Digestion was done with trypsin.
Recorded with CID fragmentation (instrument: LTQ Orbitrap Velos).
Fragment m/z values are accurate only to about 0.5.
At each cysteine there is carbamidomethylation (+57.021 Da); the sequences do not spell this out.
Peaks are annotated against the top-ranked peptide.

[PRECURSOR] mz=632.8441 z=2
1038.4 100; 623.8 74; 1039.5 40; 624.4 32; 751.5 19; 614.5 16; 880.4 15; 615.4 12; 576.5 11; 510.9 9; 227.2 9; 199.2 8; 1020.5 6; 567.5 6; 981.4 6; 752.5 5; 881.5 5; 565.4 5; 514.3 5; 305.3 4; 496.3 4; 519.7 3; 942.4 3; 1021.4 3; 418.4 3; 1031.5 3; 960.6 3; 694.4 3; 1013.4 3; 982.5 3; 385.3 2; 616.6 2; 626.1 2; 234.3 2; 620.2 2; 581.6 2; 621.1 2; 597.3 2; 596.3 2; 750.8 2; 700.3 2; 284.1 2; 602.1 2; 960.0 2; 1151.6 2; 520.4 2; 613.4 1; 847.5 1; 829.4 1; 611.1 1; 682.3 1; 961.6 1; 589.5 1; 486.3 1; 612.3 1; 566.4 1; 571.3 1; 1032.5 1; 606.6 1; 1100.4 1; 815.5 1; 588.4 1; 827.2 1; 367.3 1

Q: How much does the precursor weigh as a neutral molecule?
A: 1263.674 Da, i.e. (m/z − 1.00728) × 2.

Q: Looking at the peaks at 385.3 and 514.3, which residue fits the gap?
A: The spacing comes out at 129.0. That corresponds to glutamate (E), residue mass 129.0.

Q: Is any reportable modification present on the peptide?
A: No modifications to list.

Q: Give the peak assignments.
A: 199.2 (a2) | 227.2 (b2) | 234.3 (y2) | 305.3 (y3) | 385.3 (b4) | 418.4 (y4) | 496.3 (b5-H2O) | 510.9 (y10-H2O^2) | 514.3 (b5) | 519.7 (y10^2) | 565.4 (y5) | 566.4 (y5+i) | 567.5 (y11-H2O^2) | 576.5 (y11^2) | 623.8 (prec-H2O^2) | 694.4 (y6) | 751.5 (y7) | 752.5 (y7+i) | 880.4 (y8) | 881.5 (y8+i) | 942.4 (b9-H2O) | 960.6 (b9) | 961.6 (b9+i) | 981.4 (y9) | 982.5 (y9+i) | 1013.4 (b10-H2O) | 1020.5 (y10-H2O) | 1031.5 (b10) | 1032.5 (b10+i) | 1038.4 (y10) | 1039.5 (y10+i)

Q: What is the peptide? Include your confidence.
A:
1) IIGTEGEFLASK - 99%

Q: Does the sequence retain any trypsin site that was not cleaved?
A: There are none.

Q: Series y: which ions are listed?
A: y2, y3, y4, y5, y6, y7, y8, y9, y10 and y11.